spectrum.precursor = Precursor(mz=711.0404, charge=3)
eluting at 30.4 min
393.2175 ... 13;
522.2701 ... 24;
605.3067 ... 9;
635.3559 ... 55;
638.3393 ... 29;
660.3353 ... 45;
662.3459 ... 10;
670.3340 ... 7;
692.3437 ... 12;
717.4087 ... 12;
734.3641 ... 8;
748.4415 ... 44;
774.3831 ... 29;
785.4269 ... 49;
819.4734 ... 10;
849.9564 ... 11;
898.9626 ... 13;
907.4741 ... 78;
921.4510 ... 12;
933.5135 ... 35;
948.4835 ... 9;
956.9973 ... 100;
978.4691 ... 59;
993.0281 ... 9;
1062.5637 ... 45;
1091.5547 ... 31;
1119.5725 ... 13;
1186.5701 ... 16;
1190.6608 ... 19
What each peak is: {"393.22": "y3", "522.27": "y4", "635.36": "y5", "638.34": "y16^3", "692.34": "b12^2", "748.44": "y6", "785.43": "y13^2", "819.47": "y7", "849.96": "y14^2", "898.96": "y15-NH3^2", "907.47": "y15^2", "933.51": "y8", "948.48": "y16-NH3^2", "957.00": "y16^2", "1062.56": "y9", "1190.66": "y10"}
Suggested sequence: FAVDEHNKKENALLEFAR
Estimated probability: 99%
Theoretical neutral mass: 2130.0858 Da | Mass error: +6.4 ppm | Matched intensity: 68% | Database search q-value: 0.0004 | Precursor neutral mass: 2130.099 Da

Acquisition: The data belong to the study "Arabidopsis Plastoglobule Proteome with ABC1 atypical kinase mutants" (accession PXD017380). The biological source of the sample is Arabidopsis thaliana. Recorded for this sample: strain: Col-0; time: 2.5 weeks growth; medium: soil, 16 hour photoperiod. The proteins underwent trypsin digestion. Instrument = Q Exactive.